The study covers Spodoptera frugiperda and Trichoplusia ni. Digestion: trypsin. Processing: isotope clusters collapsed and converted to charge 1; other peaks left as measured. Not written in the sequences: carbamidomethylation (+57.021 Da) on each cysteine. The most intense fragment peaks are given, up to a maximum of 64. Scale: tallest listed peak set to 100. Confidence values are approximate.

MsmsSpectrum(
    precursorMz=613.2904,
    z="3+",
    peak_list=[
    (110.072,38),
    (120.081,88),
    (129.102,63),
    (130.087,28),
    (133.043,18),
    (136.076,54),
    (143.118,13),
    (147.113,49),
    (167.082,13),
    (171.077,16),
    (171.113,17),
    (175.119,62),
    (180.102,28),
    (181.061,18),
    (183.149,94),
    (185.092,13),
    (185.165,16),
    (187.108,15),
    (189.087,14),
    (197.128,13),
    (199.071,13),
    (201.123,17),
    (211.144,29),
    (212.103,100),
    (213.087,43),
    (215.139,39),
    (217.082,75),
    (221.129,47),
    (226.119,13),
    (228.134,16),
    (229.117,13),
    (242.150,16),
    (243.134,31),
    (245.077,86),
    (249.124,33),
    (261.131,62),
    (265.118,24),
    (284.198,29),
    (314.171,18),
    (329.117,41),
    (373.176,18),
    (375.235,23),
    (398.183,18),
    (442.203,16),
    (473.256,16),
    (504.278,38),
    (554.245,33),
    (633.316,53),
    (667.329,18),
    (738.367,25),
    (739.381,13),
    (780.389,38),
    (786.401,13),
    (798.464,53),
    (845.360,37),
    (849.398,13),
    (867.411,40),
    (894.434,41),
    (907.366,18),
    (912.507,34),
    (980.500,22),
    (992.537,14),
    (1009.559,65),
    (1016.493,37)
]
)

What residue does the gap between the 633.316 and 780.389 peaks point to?
Gap: 147.073 | Match: phenylalanine (F) | Residue mass: 147.068

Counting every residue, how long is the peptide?
It has 15 residues.

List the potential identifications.
KMNVCPDVNFEELSR
Estimated confidence: 99%
Competing matches: -

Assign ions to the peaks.
120.081	imm F
133.043	imm C(cam)
175.119	y1
375.235	y3
473.256	b4
504.278	y4
633.316	y5
780.389	y6
845.360	b7
894.434	y7

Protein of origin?
26S proteasome regulatory subunit 6A-B (LOC118275405, A0A2H1WL04, Spodoptera frugiperda), residues 361 to 375 (other genes whose proteins hold it: 1).